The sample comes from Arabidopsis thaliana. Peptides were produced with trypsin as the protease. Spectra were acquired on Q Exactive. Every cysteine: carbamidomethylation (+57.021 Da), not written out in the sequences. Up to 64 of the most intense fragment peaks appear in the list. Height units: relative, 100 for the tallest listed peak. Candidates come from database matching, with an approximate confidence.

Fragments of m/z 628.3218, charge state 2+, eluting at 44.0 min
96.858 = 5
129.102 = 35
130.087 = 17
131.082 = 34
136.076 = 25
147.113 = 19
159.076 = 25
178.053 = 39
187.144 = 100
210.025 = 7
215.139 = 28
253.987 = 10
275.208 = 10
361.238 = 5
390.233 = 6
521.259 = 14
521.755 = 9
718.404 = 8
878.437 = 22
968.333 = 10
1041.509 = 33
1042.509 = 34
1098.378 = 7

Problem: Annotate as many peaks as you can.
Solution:
- y1-H2O, 129.102
- y1-NH3, 130.087
- Y immonium, 136.076
- y1, 147.113
- a2, 187.144
- b2, 215.139
- y2, 275.208
- y3, 390.233
- y8^2, 521.259
- y6, 718.404
- y7, 878.437
- y8, 1041.509
- y8+i, 1042.509

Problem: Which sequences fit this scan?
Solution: TIYCTNIDKK
Posterior probability: 99%
Other contenders: none found

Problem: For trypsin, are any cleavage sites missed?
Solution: Missed sites: 1, after K9.